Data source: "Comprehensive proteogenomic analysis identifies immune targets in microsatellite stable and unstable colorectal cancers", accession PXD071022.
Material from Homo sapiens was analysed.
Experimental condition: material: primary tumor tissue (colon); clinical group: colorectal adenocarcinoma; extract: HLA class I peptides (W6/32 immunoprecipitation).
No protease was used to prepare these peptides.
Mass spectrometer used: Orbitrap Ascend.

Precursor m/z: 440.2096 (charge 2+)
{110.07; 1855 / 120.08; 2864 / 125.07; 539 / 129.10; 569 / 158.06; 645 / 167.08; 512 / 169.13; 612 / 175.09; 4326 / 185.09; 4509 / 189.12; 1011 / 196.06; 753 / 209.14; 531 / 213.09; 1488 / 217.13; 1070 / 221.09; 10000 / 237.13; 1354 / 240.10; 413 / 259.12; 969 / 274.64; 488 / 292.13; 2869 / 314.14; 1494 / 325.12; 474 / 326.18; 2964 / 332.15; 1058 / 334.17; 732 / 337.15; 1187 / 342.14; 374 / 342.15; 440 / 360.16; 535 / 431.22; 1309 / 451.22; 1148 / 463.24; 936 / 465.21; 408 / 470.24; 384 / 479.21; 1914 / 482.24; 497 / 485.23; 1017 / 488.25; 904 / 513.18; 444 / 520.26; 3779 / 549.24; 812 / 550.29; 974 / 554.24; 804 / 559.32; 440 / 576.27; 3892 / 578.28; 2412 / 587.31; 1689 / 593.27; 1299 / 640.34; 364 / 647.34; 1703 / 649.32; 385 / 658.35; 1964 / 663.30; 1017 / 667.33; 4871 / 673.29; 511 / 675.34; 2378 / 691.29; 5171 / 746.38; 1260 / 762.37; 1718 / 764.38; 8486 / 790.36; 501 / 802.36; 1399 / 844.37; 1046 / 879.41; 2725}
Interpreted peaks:
y2	189.12
y3	326.18
y4	463.24
y5	520.26
y6	667.33
y6++	334.17
y7	764.38
b2	213.09
b3	360.16
b5	554.24
b6	691.29
b7	790.36
b3-H2O	342.14
b6-H2O	673.29
b6-H2O++	337.15
a2	185.09
a6	663.30
a7	762.37
parent	879.41
int. GHH	332.15
int. FGH	342.15
int. GHHV	431.22
int. FGHH	479.21
int. PFGHH	576.27
int. PFGHHV	675.34
H immonium	110.07
F immonium	120.08
Best match: DPFGHHVA (confidence 0.99)
Modifications: none; Chemical formula: C40H54N12O11; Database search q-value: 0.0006; From protein: Nucleolar protein 9 (NOP9, Q86U38); Taxon: Homo sapiens; Precursor neutral mass: 878.405 Da; Order taken from the database: none